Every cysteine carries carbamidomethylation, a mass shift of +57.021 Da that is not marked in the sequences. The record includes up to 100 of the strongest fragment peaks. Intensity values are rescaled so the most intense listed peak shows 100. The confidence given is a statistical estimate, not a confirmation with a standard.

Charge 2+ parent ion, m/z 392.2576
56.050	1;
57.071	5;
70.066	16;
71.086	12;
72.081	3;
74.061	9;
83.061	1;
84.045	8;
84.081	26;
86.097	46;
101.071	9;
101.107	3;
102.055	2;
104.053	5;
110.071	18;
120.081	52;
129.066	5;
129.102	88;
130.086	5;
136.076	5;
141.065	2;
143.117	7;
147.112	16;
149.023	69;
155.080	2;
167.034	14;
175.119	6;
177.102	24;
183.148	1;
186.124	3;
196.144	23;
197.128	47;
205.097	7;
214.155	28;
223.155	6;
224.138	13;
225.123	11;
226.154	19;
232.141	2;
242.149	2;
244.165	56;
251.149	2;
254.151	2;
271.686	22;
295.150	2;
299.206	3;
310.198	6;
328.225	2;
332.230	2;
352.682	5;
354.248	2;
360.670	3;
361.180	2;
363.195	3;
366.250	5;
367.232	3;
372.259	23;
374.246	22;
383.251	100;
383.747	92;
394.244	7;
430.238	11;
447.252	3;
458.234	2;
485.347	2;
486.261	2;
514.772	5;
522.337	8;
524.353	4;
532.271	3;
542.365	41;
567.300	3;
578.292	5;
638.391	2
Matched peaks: y1 at 147.112, y2 at 244.165, y3 at 372.259, y4 at 485.347, y5 at 542.365, y5²⁺ at 271.686, y6²⁺ at 328.225, b2 at 242.149, y1-H2O at 129.102, y1-NH3 at 130.086, y2-H2O at 226.154, y3-H2O at 354.248, b2-H2O at 224.138, b2-NH3 at 225.123, b4-H2O at 394.244, b5-H2O at 522.337, b6-H2O²⁺ at 310.198, a1 at 101.071, a2 at 214.155, precursor-H2O²⁺ at 383.251, precursor-NH3²⁺ at 383.747, internal GLK at 299.206, Imm-P at 70.066, Imm-Q-NH3 at 84.045, Imm-K-NH3 at 84.081, Imm-L/I at 86.097, Imm-K at 101.107
Best match: QLGLKPK - 99%
Molecular formula: C36H66N10O9 | Organism: Nasonia vitripennis | Observed mass: 782.501 Da

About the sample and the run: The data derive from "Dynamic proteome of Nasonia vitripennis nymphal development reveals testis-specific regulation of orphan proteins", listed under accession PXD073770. Sample source (organism): Nasonia vitripennis. Peptides were generated by digestion with trypsin. Instrument used: Q Exactive HF.